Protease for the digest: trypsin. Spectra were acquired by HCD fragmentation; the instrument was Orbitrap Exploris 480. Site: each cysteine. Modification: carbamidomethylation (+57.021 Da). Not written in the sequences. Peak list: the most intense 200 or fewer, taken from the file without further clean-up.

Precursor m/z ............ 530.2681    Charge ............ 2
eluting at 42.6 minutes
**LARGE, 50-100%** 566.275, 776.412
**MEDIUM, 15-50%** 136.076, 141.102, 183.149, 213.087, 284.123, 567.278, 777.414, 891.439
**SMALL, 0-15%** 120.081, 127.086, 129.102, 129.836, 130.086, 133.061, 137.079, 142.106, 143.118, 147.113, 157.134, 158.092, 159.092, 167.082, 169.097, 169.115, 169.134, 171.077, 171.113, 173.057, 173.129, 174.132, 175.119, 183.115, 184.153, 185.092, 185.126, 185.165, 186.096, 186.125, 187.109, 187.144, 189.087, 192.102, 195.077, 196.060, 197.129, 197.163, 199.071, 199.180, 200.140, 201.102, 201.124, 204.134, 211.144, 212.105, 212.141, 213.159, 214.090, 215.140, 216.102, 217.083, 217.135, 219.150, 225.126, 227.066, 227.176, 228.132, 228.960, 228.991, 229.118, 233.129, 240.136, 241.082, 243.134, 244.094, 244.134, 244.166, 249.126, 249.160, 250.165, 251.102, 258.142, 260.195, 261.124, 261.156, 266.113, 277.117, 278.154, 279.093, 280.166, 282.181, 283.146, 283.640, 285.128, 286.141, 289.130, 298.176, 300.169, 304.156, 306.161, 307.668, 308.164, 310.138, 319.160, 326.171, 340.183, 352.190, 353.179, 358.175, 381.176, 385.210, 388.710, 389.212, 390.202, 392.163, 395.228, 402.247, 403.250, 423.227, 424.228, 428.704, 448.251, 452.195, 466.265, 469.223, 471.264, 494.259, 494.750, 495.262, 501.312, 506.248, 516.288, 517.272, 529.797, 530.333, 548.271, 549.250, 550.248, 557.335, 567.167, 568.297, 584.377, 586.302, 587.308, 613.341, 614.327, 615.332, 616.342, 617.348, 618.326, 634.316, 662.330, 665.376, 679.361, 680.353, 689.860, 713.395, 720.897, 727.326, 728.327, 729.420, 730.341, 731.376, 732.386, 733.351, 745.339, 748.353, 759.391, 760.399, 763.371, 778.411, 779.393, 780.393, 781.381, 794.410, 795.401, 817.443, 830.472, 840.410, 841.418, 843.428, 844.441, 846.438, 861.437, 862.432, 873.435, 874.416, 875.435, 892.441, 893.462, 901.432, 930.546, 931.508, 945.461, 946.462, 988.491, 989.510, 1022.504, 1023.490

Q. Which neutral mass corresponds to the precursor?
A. 1058.522 Da, calculated as (m/z − 1.00728) × 2.

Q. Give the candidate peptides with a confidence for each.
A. APDPIPYMR (firm)

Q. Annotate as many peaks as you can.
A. y6 (776.412); y4 (566.275); internal PD (213.087); y6 13C (777.414); a2 (141.102); y7 (891.439); internal PI-CO (183.149); immonium Y (136.076); y4 13C (567.278); b3 (284.123); internal PD-CO (185.092); b2 (169.097); y1 (175.119); internal PI (211.144); y7 13C (892.441); y4-NH3 (549.250); y5 (679.361); y6^2+ (388.710); a5 (466.265); y4^2+ (283.640); internal PDP (310.138); internal PDPI (423.227); b3-H2O (266.113); internal PD 13C (214.090); y4-NH3 13C (550.248); y8 (988.491); internal PY (261.124); b4 (381.176); y8^2+ (494.750); y6^2+ 13C (389.212); b5 (494.259); y3 (469.223); internal DPI (326.171); internal PI-CO 13C (184.153); y7-NH3 (874.416); y3-NH3 (452.195); y2 (306.161); y1-NH3 (158.092); y2-NH3 (289.130); b3 13C (285.128); y6-NH3 (759.391); immonium Y 13C (137.079); internal PYM (392.163); a2 13C (142.106); internal PDPI 13C (424.228); y6-NH3 13C (760.399); internal PY-CO (233.129); y6 13C2 (778.411); a4 (353.179); y7-H2O (873.435); y5^2+ (340.183); internal PD-CO 13C (186.096); y5-NH3 (662.330)

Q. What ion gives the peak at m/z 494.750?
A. The ion y8^2+ gives the peak at m/z 494.750; it corresponds to the last 8 residues (PDPIPYMR), charge 2+.